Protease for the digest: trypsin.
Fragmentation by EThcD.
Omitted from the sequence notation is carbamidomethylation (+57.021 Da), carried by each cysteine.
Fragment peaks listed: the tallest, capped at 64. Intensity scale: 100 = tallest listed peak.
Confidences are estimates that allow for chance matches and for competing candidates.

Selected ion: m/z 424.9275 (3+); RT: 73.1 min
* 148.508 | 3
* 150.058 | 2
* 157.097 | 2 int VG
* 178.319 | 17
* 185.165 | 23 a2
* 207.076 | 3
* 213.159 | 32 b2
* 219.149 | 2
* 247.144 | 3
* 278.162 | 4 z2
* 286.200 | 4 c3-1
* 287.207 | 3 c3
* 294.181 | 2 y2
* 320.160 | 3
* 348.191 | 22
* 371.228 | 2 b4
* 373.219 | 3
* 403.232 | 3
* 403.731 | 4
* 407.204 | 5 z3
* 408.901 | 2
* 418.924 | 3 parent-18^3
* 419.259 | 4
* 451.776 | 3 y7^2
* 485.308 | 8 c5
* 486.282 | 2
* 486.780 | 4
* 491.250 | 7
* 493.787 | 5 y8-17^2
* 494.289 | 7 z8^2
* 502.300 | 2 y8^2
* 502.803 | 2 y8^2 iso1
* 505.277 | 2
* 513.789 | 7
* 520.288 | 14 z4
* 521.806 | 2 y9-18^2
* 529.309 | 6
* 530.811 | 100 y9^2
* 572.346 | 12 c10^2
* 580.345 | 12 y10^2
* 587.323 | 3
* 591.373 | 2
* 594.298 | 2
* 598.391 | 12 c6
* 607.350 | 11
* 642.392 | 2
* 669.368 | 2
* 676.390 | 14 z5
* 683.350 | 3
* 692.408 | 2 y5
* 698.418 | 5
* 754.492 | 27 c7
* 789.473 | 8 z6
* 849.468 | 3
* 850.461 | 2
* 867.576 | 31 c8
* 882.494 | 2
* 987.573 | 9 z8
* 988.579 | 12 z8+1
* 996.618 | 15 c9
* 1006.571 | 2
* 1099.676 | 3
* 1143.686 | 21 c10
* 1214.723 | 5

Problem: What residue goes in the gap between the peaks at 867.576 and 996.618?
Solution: Delta = 129.042; match: glutamate (E) (residue mass 129.043).

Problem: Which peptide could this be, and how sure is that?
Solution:
* LVGTPIRIEFK: 0.99